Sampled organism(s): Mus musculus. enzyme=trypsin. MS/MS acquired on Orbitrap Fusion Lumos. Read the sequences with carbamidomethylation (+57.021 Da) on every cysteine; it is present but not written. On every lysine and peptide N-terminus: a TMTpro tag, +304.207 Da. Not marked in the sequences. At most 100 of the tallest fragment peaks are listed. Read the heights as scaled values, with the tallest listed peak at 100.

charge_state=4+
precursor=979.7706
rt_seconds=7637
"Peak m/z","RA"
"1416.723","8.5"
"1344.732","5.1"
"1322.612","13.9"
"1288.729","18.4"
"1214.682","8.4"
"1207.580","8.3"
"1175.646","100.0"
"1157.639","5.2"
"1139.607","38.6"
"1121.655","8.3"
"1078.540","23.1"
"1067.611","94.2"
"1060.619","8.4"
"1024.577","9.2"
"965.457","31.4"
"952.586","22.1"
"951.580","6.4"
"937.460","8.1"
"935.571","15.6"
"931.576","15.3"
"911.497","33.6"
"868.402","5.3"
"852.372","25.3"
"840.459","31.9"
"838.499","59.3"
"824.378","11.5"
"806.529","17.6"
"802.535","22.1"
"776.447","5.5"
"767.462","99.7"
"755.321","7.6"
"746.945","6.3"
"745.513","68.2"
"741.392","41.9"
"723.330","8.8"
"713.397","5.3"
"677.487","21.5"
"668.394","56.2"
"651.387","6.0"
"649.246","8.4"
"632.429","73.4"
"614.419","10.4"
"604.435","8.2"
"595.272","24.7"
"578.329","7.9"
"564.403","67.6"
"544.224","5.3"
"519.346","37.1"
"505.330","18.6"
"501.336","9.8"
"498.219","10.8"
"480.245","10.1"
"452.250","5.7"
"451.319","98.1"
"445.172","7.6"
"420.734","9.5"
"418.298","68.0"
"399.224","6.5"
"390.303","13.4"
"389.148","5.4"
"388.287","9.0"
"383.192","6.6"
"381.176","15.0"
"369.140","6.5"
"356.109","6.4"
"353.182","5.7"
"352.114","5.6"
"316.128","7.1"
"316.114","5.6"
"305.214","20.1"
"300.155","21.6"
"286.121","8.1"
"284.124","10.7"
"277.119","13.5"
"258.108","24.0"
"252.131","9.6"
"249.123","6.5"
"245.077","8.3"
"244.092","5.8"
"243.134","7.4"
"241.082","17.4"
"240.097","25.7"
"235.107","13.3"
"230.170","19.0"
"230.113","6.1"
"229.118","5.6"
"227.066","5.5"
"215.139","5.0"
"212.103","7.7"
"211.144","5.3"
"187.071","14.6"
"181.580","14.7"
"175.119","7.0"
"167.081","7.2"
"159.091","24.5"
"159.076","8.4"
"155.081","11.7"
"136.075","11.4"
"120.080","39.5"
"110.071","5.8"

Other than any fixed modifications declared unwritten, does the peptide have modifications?
Modifications to report: none.

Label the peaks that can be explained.
imm(W) 159.091, int PGE 284.124, int IGE 300.155, whole tag 305.214, int GEE 316.114, int PPGE 381.176, int PGEV 383.192, a1 390.303, b1 418.298, int WEE 445.172, y1 451.319, int PPGEV 480.245, int PGEVD 498.219, b2-H2O 501.336, b2 519.346, y2 564.403, int PPGEVD 595.272, a3 604.435, b3-H2O 614.419, b3 632.429, y3 677.487, b4 745.513, b5 802.535, y4 806.529, b6 931.576, y5 935.571, b7 1060.619, y6 1121.655, b8-H2O 1157.639, b8 1175.646, b9 1288.729

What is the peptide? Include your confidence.
LTIIGEEDLPPGEVDQELIEDGQWEEILK
Reliability: confident, 99%

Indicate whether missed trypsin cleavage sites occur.
The peptide contains none.

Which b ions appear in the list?
b1, b2, b3, b4, b5, b6, b7, b8 and b9.

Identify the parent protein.
3'(2'),5'-bisphosphate nucleotidase 1 (Bpnt1, Q9Z0S1), residues 69 to 97.